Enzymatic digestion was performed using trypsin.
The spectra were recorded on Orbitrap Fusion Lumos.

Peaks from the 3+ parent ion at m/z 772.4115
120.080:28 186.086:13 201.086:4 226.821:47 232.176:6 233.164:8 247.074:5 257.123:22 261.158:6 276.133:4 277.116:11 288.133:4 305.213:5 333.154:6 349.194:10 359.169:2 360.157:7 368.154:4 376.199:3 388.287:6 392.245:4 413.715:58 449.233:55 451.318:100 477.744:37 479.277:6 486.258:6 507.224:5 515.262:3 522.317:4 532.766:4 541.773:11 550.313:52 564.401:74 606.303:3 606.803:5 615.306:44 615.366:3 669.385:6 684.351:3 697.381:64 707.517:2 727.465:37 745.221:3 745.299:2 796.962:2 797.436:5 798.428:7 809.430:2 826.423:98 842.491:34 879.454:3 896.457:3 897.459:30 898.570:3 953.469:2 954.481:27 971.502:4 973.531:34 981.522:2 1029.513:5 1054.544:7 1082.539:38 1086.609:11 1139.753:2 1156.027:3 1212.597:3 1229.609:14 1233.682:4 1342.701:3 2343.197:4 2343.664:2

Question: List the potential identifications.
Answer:
1. [TMTpro]-SSAFEAGQFIMDYLK[TMTpro]	near certain

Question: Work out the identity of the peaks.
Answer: y1 (451.318) | b5 (826.423) | y2 (564.401) | b4 (697.381) | b3 (550.313) | b8 (1082.539) | y3 (727.465) | y5 (973.531) | y4 (842.491) | b6 (897.459) | F immonium (120.080) | b7 (954.481) | int(AGQ) (257.123) | b9 (1229.609) | int(GQ) (186.086) | int(FE) (277.116) | y6 (1086.609) | int(FI-28) (233.164) | a5 (798.428) | int(IMD) (360.157) | a8 (1054.544) | b2 (479.277) | a4 (669.385) | int(GQF) (333.154) | int(FI) (261.158) | int(MD) (247.074) | int(FIMD) (507.224) | whole tag (305.213) | b1 (392.245) | a3 (522.317) | y7 (1233.682) | int(QF) (276.133) | int(EA) (201.086) | b6-18 (879.454) | b10 (1342.701)

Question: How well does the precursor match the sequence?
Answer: Referenced to the computed m/z of 772.4128, the error is -1.6 ppm.

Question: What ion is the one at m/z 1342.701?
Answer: m/z 1342.701 = b10; the first 10 residues (SSAFEAGQFI), charge 1+.